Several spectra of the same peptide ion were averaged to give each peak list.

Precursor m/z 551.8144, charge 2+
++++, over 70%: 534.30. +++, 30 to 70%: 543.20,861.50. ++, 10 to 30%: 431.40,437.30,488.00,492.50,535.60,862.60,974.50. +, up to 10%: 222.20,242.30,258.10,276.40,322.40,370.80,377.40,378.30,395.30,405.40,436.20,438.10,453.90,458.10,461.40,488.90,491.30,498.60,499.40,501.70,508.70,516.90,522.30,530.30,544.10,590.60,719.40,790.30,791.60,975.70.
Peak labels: 276.40 y2; 461.40 y4; 719.40 y6; 790.30 y7; 861.50 y8; 431.40 y8 2+; 974.50 y9; 488.00 y9 2+; 242.30 b2; 258.10 y2-H2O; 543.20 prec-H2O 2+; 862.60 y8 isotope
Matches: {"KIAAEEGKTR": 0.99}
Mods: none | Molecular formula: C46H83N15O16 | Share of listed intensity explained: 42% | Bond coverage: 6 of 9 | Protein's organism: Escherichia coli

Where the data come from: Taxon: Escherichia coli. MS2 fragmentation method: CID. MS2 resolution: low (0.5 m/z tolerance).